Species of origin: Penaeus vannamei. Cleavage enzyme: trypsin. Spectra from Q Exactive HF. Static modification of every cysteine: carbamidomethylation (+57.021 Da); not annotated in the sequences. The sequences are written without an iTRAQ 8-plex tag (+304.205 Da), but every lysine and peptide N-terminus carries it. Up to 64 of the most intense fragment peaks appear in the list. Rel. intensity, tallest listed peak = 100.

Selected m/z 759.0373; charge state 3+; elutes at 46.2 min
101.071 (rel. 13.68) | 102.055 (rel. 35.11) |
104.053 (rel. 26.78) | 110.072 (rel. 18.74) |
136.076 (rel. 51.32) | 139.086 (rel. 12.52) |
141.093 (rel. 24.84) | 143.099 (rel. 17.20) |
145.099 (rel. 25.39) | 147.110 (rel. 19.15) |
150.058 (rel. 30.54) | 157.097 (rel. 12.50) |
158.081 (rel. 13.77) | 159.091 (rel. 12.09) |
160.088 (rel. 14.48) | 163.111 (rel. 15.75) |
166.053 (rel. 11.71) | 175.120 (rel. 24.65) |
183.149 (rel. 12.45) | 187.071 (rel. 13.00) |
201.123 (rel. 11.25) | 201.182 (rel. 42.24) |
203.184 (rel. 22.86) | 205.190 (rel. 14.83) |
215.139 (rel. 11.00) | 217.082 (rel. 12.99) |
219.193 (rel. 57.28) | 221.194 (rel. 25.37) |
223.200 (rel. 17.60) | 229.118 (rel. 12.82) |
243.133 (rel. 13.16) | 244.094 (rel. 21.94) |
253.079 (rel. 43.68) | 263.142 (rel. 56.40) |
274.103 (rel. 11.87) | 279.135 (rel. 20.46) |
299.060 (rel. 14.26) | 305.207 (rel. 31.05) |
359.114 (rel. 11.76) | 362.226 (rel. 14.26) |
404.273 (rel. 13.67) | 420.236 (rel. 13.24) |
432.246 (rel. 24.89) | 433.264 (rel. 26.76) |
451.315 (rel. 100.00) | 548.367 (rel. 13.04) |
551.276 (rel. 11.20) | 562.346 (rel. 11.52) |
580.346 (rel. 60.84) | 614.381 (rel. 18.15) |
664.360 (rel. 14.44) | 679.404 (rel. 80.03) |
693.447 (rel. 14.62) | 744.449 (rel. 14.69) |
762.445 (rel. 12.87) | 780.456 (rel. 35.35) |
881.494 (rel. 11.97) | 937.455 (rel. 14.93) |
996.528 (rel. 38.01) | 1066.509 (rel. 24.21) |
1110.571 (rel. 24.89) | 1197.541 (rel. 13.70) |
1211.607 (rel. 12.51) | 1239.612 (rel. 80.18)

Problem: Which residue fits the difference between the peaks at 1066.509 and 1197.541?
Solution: The spacing comes out at 131.032. That corresponds to methionine (M), residue mass 131.040.

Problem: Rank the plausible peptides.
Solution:
- DMLTGDEMFTDTYK	0.99

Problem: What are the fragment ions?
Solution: 102.06 imm(E) | 104.05 imm(M) | 136.08 imm(Y) | 420.24 b1 | 451.32 y1 | 551.28 b2 | 614.38 y2 | 664.36 b3 | 937.46 b6 | 1066.51 b7 | 1197.54 b8

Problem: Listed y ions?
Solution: y1 and y2.

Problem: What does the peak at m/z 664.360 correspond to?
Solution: That peak, m/z 664.360, is b3: the first 3 residues (DML), charge 1+.